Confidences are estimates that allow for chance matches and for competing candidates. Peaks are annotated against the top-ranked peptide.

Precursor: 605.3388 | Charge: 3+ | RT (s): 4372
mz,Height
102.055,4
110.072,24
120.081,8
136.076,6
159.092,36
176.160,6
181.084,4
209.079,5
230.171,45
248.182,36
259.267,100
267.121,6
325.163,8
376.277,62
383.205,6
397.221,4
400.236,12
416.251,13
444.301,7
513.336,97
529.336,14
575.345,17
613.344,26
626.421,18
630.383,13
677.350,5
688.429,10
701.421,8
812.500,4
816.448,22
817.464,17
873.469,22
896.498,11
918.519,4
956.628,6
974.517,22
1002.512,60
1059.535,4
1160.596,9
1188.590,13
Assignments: 513.34 = y2; 376.28 = y1; 1002.51 = b7; 230.17 = whole tag; 159.09 = imm W; 110.07 = imm H; 816.45 = b5; 873.47 = b6; 974.52 = a7; 626.42 = y3; 529.34 = b2; 416.25 = b1; 1188.59 = b8; 630.38 = b3; 1160.60 = a8; 701.42 = b4; 812.50 = y4; 102.06 = imm E
Best match: (+229.16)-WLTADGEWIHK(+229.16), probability 0.99
Modified residues: a TMT 6/10/11-plex tag on the N-terminus and a TMT 6/10/11-plex tag on K11 | Calculated mass: 1812.9928 Da | Precursor error: +0.9 ppm | Matched intensity: 61% | Observed mass: 1812.995 Da | Residues the ladder does not order: none

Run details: The biological source of the sample is Bacillus subtilis PY79. Sample details: strain: PY79; material: mature spores; extract: high pH reversed-phase peptide fraction; fraction: 6. The proteins had been digested by trypsin. Tandem mass spectra were obtained on Orbitrap Fusion.